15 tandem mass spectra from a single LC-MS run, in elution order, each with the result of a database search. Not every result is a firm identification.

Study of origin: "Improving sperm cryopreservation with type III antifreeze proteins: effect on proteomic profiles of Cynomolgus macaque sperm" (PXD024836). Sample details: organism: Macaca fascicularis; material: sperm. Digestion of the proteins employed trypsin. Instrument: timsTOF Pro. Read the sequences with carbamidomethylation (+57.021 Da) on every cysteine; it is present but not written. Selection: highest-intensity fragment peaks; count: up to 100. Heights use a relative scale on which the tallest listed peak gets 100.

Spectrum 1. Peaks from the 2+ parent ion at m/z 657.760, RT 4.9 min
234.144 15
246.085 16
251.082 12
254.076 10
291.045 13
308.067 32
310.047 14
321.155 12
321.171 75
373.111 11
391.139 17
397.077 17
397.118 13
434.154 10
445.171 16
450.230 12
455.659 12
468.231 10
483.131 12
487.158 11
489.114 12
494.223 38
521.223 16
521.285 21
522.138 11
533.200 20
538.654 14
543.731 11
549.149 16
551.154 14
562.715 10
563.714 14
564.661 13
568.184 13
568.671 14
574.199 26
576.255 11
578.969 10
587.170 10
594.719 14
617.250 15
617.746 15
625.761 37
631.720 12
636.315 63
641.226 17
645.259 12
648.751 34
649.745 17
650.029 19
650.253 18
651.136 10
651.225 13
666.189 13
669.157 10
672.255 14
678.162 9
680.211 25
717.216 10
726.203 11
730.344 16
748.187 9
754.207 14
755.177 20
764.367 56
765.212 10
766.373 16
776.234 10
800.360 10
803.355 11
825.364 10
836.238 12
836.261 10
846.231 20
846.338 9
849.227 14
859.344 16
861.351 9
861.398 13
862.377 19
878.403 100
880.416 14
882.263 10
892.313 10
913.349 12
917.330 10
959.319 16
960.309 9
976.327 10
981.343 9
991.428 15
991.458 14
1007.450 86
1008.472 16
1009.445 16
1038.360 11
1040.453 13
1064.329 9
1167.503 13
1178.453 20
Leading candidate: M[Oxidation]CENQDSISSK - high, 99%
Share of listed intensity explained: 34%
Peak assignments: 234.144 is y2, 321.171 is y3, 521.285 is y5, 636.315 is y6, 764.367 is y7, 878.403 is y8, 1007.450 is y9, 1167.503 is y10, 308.067 is b2, 551.154 is b4, 861.398 is y8-NH3, 373.111 is b3-CH4SO, 776.234 is b6-H2O, 976.327 is b8-H2O, 625.761 is parent-CH4SO 2+, 648.751 is parent-H2O 2+

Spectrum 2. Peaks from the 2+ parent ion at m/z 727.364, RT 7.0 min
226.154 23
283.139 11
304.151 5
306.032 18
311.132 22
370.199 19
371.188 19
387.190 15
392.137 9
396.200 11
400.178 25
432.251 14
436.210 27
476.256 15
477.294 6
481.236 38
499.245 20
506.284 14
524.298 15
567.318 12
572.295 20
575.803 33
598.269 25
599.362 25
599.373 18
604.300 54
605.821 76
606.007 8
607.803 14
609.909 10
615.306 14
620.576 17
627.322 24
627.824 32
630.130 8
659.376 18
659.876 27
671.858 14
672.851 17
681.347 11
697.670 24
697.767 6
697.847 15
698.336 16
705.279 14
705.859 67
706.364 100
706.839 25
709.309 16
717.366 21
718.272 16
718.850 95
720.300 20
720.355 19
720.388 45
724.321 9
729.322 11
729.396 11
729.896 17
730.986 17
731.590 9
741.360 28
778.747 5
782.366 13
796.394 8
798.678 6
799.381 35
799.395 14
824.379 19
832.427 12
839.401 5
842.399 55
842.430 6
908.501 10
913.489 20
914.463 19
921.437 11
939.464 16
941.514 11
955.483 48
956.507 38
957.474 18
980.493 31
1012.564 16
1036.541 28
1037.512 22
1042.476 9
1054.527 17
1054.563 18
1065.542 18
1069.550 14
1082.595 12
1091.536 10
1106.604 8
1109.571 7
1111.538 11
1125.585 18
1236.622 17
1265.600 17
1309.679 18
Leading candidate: EAQAVLTHEK[Carbamyl]ER - low, 55%
Peak assignments: 604.300 is y4, 741.360 is y5, 842.399 is y6, 955.483 is y7, 1054.563 is y8, 1125.585 is y9, 627.322 is y10 2+, 400.178 is b4, 499.245 is b5, 575.803 is b10 2+, 724.321 is y5-NH3, 824.379 is y6-H2O, 1036.541 is y8-H2O, 1037.512 is y8-NH3, 1236.622 is y10-NH3, 311.132 is b3-H2O, 481.236 is b5-H2O, 832.427 is b8-H2O, 718.850 is parent-NH3 2+, 627.824 is y10 2+ 13C

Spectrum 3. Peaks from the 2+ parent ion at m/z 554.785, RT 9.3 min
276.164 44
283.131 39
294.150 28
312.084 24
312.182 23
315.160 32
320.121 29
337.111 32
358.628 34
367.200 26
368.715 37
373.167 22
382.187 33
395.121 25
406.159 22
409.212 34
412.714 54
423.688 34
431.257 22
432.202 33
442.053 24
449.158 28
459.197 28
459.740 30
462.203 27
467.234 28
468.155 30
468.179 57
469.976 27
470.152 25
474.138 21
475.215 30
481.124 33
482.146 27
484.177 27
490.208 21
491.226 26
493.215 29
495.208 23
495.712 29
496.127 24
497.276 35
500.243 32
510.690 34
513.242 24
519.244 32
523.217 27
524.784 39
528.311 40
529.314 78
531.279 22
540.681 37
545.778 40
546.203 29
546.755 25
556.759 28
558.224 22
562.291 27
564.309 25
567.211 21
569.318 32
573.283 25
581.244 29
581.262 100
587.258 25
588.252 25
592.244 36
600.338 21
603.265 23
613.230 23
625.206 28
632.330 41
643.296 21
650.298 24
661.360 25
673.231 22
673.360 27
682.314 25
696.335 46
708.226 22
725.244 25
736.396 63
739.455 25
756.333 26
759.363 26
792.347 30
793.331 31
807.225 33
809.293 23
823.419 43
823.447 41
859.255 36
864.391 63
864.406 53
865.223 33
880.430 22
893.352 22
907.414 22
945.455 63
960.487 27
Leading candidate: DGISHAPNAVK - fairly high, 95%
Share of listed intensity explained: 18%
Peak assignments: 431.257 is y4, 528.311 is y5, 736.396 is y7, 368.715 is y7 2+, 823.447 is y8, 497.276 is y10 2+, 373.167 is b4, 581.262 is b6, 792.347 is b8, 432.202 is b9 2+, 423.688 is b9-NH3 2+, 945.455 is b10-NH3, 545.778 is parent-H2O 2+

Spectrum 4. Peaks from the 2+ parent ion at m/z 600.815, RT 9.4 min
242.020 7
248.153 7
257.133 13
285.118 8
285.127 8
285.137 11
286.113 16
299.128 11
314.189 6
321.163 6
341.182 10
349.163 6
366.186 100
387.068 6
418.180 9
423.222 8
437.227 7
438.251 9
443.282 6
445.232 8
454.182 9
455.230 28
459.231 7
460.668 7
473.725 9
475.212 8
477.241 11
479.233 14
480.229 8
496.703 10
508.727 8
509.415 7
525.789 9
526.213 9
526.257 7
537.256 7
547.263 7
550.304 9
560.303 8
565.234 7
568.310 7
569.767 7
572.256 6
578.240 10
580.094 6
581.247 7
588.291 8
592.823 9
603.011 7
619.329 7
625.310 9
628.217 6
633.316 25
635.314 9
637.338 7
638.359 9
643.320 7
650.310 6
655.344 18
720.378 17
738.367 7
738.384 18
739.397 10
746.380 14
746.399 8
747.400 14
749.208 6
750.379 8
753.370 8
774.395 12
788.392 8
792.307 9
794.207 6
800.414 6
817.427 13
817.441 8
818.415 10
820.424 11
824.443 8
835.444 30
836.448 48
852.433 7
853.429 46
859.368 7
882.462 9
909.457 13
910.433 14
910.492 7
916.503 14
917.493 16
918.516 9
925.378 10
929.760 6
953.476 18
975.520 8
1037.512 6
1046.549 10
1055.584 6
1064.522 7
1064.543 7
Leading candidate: HFVALS[Dehydrated]TNTTK - low, 50% / HFVALST[Dehydrated]NTTK - very low, 35% / HFVALSTNT[Dehydrated]TK - very low, 5%
The fragments leave the site open.
Peak assignments under the best match: 633.316 is y6, 746.399 is y7, 817.441 is y8, 916.503 is y9, 285.137 is b2, 455.230 is b4, 637.338 is b6, 738.384 is b7, 852.433 is b8, 953.476 is b9, 477.241 is b9 2+, 445.232 is y4-H2O, 547.263 is y5-NH3, 800.414 is y8-NH3, 1046.549 is y10-NH3, 366.186 is b3-H2O, 437.227 is b4-H2O, 550.304 is b5-H2O, 619.329 is b6-H2O, 720.378 is b7-H2O, 1037.512 is b10-NH3, 257.133 is a2, 285.118 is int. S[Dehydrated]TN

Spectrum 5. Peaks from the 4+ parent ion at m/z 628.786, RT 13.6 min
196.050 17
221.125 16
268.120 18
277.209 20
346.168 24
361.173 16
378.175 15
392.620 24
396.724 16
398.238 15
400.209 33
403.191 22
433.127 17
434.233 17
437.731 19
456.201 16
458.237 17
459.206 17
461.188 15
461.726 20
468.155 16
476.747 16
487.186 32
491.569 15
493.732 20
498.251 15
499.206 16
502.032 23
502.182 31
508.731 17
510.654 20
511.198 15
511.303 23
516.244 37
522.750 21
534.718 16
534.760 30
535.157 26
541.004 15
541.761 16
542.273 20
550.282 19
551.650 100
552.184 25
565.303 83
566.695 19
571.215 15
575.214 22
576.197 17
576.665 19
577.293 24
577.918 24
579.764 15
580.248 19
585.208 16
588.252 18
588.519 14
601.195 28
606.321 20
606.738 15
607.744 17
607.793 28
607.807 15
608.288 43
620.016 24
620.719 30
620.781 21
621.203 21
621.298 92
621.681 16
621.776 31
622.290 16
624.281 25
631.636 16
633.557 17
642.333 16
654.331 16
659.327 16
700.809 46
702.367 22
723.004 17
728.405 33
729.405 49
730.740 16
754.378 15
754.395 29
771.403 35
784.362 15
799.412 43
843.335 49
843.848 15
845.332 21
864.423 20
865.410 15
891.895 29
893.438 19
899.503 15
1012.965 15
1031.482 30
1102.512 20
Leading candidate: YMGHGGKPWVTDCSHPHYVAGR - low, 60%
Peak assignments: 565.303 is y5, 702.367 is y6, 799.412 is y7, 400.209 is y7 2+, 541.004 is y19 4+, 607.793 is b11 2+, 624.281 is parent-H2O 4+

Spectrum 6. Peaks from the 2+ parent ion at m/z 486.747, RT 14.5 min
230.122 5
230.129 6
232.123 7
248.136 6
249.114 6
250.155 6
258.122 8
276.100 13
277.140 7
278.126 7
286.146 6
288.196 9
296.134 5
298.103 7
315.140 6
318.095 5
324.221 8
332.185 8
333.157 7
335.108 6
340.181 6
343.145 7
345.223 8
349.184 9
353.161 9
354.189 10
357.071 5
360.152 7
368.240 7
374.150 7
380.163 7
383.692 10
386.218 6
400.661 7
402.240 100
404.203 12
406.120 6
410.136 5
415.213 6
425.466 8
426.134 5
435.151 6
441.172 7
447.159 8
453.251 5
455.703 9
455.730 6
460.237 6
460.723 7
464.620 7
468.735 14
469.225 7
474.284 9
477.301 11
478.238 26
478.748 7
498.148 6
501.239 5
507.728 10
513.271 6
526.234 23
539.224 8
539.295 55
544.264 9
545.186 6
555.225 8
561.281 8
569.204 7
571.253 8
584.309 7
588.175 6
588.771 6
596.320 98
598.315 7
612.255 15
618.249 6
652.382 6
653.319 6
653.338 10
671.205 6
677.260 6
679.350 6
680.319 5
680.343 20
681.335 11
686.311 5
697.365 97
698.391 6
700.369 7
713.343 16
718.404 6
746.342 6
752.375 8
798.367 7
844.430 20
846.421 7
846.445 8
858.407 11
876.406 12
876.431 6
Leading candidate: QFTGHGGLR - high, 99%
Share of listed intensity explained: 43%
Peak assignments: 288.196 is y2, 345.223 is y3, 402.240 is y4, 539.295 is y5, 596.320 is y6, 697.365 is y7, 349.184 is y7 2+, 844.430 is y8, 571.253 is b5, 798.367 is b8, 679.350 is y7-H2O, 680.343 is y7-NH3, 340.181 is y7-H2O 2+, 258.122 is b2-H2O, 360.152 is b3-NH3, 248.136 is a2, 478.238 is parent-NH3 2+

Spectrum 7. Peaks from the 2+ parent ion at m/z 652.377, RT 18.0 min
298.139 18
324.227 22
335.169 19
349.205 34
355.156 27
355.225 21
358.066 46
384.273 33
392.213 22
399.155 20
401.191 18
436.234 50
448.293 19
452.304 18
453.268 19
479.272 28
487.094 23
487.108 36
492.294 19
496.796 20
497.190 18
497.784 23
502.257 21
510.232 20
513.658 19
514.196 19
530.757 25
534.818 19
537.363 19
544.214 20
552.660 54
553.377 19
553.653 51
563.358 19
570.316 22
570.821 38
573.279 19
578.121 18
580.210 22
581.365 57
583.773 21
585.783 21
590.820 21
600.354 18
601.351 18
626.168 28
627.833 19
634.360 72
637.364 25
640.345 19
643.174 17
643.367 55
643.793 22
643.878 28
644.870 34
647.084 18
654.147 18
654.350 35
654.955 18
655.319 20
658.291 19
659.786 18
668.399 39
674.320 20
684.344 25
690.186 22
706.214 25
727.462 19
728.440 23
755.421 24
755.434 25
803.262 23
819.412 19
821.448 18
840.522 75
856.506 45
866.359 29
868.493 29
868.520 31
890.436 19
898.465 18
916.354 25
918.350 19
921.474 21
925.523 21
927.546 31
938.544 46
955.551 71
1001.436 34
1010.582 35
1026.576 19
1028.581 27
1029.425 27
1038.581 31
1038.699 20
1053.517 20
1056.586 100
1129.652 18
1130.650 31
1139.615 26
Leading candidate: LLRPTSSISTTK - high, 99%
Share of listed intensity explained: 28%
Peak assignments: 349.205 is y3, 436.234 is y4, 921.474 is y9, 581.365 is b5, 668.399 is b6, 755.434 is b7, 868.520 is b8, 955.551 is b9, 1056.586 is b10, 563.358 is b5-H2O, 1038.581 is b10-H2O, 1139.615 is b11-H2O, 570.316 is b11-H2O 2+, 570.821 is b11-NH3 2+, 553.377 is a5, 840.522 is a8, 927.546 is a9, 643.367 is parent-H2O 2+, 573.279 is int. PTSSIS

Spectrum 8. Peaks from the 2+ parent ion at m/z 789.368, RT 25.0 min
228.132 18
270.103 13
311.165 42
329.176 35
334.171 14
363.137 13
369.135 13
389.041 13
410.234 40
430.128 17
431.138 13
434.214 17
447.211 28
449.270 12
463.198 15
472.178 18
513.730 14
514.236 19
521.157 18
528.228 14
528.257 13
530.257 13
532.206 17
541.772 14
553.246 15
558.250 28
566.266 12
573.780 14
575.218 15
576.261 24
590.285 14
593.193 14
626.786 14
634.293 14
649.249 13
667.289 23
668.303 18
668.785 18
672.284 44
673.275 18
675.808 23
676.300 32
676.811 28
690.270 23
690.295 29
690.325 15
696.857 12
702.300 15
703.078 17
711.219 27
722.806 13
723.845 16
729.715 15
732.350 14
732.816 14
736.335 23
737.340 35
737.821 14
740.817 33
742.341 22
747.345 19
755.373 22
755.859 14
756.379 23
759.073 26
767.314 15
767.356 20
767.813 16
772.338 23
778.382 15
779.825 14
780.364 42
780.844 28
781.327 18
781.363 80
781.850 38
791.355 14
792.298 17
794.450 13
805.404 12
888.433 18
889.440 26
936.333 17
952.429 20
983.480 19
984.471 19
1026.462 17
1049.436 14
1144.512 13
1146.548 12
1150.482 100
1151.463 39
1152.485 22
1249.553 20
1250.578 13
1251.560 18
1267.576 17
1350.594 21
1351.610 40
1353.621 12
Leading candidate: NLTVDT[Dehydrated]YVNENGEK - low, 55% / NLTVD[Dehydrated]TYVNENGEK - very low, 35%
The fragments leave the site open.
Peak assignments under the best match: 447.211 is y4, 576.261 is y5, 690.295 is y6, 952.429 is y8, 1150.482 is y10, 1249.553 is y11, 1350.594 is y12, 675.808 is y12 2+, 732.350 is y13 2+, 228.132 is b2, 329.176 is b3, 888.433 is b8, 558.250 is y5-H2O, 672.284 is y6-H2O, 673.275 is y6-NH3, 667.289 is y12-NH3 2+, 723.845 is y13-NH3 2+, 311.165 is b3-H2O, 410.234 is b4-H2O, 772.338 is b7-NH3, 984.471 is b9-H2O, 780.364 is parent-H2O 2+, 780.844 is parent-NH3 2+

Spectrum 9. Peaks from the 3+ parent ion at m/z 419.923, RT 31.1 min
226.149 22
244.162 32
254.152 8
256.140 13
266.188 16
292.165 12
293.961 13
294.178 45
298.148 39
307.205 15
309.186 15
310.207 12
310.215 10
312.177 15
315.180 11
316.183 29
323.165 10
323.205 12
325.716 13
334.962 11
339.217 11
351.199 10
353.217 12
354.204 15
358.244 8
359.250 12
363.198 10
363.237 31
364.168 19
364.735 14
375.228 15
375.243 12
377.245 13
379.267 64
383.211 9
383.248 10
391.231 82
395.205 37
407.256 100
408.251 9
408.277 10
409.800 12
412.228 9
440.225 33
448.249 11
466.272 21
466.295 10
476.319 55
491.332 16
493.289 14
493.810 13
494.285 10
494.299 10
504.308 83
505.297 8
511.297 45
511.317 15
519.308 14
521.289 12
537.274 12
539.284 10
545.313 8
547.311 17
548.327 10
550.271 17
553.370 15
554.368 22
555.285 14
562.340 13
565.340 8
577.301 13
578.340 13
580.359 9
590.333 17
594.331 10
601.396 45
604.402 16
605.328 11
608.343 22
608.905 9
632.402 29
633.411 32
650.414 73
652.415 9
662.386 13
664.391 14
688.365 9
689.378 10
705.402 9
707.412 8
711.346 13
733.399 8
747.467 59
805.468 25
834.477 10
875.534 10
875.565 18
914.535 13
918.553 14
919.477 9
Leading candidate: PVWKPPPVIPK - fairly high, 95%
Share of listed intensity explained: 18%
Peak assignments: 244.162 is y2, 553.370 is y5, 650.414 is y6, 325.716 is y6 2+, 747.467 is y7, 875.565 is y8, 383.211 is b3, 511.297 is b4, 608.343 is b5, 705.402 is b6, 493.289 is b4-H2O, 494.285 is b4-NH3, 590.333 is b5-H2O, 688.365 is b6-NH3, 580.359 is a5

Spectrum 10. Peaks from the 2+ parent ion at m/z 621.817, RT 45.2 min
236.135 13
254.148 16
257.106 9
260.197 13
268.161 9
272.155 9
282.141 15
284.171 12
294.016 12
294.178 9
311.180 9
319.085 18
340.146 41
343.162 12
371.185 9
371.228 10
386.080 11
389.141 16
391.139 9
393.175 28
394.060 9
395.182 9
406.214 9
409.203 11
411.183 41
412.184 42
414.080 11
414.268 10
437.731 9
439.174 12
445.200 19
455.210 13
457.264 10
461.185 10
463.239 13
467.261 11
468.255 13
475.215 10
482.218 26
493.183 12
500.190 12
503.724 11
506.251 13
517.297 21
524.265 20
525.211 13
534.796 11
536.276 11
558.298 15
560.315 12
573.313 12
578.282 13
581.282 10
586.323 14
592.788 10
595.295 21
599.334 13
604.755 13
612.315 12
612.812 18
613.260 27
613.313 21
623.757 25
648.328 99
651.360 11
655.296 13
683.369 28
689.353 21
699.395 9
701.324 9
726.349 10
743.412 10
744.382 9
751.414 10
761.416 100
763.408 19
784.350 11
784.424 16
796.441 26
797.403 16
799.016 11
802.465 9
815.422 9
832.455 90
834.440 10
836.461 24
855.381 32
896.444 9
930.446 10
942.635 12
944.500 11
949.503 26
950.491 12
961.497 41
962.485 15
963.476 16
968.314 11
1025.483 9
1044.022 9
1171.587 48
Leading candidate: AE[Dehydrated]VEAIMEQLK - fairly high, 85%
Share of listed intensity explained: 41%
Peak assignments: 260.197 is y2, 517.297 is y4, 648.328 is y5, 761.416 is y6, 832.455 is y7, 961.497 is y8, 1171.587 is y10, 282.141 is b3, 411.183 is b4, 482.218 is b5, 595.295 is b6, 726.349 is b7, 855.381 is b8, 371.228 is y3-NH3, 743.412 is y6-H2O, 744.382 is y6-NH3, 815.422 is y7-NH3, 393.175 is b4-H2O, 254.148 is a3, 612.812 is parent-H2O 2+, 613.313 is parent-NH3 2+, 340.146 is int. E[Dehydrated]VE

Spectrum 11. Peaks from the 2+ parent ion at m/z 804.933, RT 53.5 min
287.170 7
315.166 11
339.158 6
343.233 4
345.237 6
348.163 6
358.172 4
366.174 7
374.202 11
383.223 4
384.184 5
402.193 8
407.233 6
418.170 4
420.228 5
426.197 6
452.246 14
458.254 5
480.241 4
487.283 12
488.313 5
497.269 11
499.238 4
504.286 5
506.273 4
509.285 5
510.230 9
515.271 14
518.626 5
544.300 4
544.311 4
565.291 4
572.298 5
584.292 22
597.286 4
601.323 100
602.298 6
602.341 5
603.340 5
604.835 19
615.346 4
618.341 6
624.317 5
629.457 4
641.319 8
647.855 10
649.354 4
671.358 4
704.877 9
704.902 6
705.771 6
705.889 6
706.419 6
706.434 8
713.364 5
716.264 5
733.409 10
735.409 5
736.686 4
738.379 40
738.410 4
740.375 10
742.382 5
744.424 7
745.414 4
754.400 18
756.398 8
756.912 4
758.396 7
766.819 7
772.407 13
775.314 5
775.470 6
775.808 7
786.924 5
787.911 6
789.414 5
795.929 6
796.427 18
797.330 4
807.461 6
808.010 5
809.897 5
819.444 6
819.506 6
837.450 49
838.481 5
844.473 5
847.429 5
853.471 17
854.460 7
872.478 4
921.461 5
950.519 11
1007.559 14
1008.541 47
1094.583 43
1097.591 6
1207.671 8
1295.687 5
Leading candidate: GSGLSLSGIVHPELSR - low, 50% / GSGLSLSGLVHPELSR - low, 50%
The sequence fits with Ile and with Leu.
Peak assignments under the best match: 504.286 is y4, 601.323 is y5, 738.379 is y6, 837.450 is y7, 950.519 is y8, 1007.559 is y9, 1094.583 is y10, 1207.671 is y11, 647.855 is y12 2+, 315.166 is b4, 402.193 is b5, 515.271 is b6, 602.298 is b7, 772.407 is b9, 1008.541 is b11, 819.444 is y7-H2O, 384.184 is b5-H2O, 497.269 is b6-H2O, 584.292 is b7-H2O, 641.319 is b8-H2O, 754.400 is b9-H2O, 853.471 is b10-H2O, 544.300 is b12-H2O 2+, 287.170 is a4, 374.202 is a5, 487.283 is a6, 744.424 is a9, 795.929 is parent-H2O 2+, 796.427 is parent-NH3 2+, 407.233 is int. GIVH

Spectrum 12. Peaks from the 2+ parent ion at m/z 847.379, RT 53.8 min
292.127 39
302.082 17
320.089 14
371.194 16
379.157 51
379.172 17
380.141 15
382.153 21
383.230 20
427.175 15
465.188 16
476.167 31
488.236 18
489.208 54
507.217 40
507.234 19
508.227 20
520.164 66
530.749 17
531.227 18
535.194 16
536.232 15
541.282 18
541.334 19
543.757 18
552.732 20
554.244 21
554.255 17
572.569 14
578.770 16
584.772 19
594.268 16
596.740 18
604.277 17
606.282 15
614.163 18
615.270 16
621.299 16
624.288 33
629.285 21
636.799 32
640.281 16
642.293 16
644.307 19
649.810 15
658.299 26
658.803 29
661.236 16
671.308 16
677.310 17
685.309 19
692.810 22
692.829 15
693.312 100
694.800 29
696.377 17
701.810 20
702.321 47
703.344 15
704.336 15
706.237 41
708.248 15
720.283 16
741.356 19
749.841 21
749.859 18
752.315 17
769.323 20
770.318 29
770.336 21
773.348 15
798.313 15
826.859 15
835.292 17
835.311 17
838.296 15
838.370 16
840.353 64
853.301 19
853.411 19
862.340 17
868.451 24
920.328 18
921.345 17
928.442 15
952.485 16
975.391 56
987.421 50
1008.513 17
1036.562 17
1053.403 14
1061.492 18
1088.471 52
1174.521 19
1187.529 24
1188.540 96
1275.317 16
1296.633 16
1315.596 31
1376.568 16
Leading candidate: TDTAMHFGNLVQSIC - low, 60%
Peak assignments: 292.127 is y2, 379.157 is y3, 507.217 is y4, 606.282 is y5, 975.391 is b9, 1088.471 is b10, 1187.529 is b11, 594.268 is b11 2+, 1315.596 is b12, 658.299 is b12 2+, 701.810 is b13 2+, 489.208 is y4-H2O, 578.770 is y10-H2O 2+, 644.307 is y11-H2O 2+, 536.232 is b10-NH3 2+, 692.810 is b13-H2O 2+, 693.312 is b13-NH3 2+, 749.859 is b14-NH3 2+, 838.370 is parent-H2O 2+, 658.803 is b12 2+ 13C

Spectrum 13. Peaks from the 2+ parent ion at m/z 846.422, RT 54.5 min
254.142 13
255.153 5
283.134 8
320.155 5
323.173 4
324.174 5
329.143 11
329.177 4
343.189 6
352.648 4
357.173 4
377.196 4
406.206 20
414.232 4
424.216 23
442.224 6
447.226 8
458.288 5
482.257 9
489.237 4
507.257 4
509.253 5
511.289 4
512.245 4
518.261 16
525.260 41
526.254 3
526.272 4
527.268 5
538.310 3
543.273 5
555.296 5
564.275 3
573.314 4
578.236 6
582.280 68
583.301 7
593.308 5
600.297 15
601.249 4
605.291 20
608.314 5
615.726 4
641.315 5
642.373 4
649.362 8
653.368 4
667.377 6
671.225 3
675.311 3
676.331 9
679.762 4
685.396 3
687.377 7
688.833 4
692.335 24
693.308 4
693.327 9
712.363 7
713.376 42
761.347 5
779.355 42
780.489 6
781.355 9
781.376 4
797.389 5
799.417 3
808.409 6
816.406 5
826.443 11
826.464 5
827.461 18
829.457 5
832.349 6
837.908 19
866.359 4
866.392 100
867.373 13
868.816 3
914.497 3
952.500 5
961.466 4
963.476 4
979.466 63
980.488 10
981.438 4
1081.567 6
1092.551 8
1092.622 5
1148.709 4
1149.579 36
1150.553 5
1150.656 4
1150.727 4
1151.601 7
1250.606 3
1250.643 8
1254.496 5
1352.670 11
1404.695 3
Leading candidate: [Carbamyl]-PLSTTGILSSSSAASNR - fairly high, 90%
Share of listed intensity explained: 57%
Peak assignments: 447.226 is y4, 518.261 is y5, 605.291 is y6, 692.335 is y7, 779.355 is y8, 866.392 is y9, 979.466 is y10, 1092.551 is y11, 1149.579 is y12, 1250.643 is y13, 676.331 is y14 2+, 442.224 is b4, 543.273 is b5, 600.297 is b6, 713.376 is b7, 826.464 is b8, 675.311 is y7-NH3, 761.347 is y8-H2O, 961.466 is y10-H2O, 323.173 is b3-H2O, 424.216 is b4-H2O, 525.260 is b5-H2O, 582.280 is b6-H2O, 414.232 is a4, 837.908 is parent-NH3 2+

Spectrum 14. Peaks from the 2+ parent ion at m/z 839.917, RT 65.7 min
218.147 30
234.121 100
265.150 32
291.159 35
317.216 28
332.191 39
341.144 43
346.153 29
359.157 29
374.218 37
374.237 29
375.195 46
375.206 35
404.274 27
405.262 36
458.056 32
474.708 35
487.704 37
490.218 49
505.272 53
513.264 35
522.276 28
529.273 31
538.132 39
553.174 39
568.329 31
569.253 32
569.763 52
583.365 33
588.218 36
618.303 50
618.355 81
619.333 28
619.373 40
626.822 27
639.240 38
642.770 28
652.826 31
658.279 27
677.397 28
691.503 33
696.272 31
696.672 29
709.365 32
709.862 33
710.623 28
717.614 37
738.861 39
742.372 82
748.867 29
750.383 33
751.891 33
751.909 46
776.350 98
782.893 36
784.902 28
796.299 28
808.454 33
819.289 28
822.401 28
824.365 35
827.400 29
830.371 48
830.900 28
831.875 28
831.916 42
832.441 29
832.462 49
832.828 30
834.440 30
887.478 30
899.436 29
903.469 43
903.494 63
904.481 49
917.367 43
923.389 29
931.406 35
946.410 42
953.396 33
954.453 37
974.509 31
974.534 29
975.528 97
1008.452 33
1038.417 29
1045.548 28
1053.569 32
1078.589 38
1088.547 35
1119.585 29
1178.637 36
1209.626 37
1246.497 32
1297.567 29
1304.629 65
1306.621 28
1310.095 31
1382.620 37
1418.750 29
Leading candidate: NFIN[Deamidated]TNAADVIMGVAK - medium, 75% / NFINTN[Deamidated]AADVIMGVAK - very low, 20%
The fragments leave the site open.
Peak assignments under the best match: 218.147 is y2, 317.216 is y3, 374.237 is y4, 505.272 is y5, 618.355 is y6, 832.462 is y8, 903.494 is y9, 974.534 is y10, 1088.547 is y11, 1304.629 is y13, 652.826 is y13 2+, 709.365 is y14 2+, 782.893 is y15 2+, 375.206 is b3, 490.218 is b4, 776.350 is b7, 830.371 is b8-NH3, 234.121 is a2, 830.900 is parent-H2O 2+, 709.862 is y14 2+ 13C

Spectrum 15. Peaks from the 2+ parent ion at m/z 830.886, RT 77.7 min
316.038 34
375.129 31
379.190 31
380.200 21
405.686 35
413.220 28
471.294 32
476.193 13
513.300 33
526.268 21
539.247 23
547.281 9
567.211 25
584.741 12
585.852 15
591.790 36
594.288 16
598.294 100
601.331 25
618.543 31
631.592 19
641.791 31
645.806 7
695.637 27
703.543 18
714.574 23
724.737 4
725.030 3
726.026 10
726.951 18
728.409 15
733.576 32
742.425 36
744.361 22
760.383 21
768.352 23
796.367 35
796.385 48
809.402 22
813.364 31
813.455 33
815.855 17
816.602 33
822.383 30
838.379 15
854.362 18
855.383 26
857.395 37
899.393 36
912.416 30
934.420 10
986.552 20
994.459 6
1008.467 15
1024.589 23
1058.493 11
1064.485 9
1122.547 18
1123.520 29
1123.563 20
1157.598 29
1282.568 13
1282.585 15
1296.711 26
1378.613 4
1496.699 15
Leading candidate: SPNLWEQGPLCVNF - low, 60%
Peak assignments: 379.190 is y3, 934.420 is y8, 598.294 is b5, 855.383 is b7, 912.416 is b8, 1122.547 is b10, 1282.585 is b11, 838.379 is b7-NH3, 822.383 is parent-NH3 2+